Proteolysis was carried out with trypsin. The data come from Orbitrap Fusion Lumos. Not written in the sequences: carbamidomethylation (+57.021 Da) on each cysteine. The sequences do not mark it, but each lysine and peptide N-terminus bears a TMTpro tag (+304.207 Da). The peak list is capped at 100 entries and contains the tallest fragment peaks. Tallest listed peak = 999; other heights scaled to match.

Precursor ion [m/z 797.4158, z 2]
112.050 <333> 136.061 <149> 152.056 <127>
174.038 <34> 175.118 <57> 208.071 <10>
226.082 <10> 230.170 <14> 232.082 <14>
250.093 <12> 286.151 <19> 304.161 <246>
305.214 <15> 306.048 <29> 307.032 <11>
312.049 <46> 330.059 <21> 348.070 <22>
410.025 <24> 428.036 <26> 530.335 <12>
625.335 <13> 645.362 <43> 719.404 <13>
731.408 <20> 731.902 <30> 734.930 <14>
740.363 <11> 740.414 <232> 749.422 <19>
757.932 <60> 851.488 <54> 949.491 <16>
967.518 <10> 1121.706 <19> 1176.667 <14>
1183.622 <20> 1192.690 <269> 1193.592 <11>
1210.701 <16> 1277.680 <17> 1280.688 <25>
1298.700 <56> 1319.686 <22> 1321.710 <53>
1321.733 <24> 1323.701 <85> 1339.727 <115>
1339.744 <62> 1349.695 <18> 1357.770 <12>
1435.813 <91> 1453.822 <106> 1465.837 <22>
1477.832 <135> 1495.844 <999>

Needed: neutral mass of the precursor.
Result 1592.817 Da; calc: (m/z − 1.00728) × 2.

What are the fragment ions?
- 175.118: y1
- 304.161: y2
- 851.488: y4
- 286.151: y2-18
- 949.491: y5-17
- 530.335: b2-98
- 645.362: b3-98
- 1192.690: b5-98
- 1321.733: b6-98
- 305.214: whole tag

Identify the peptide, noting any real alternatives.
  S(+79.97)RDKDER, firm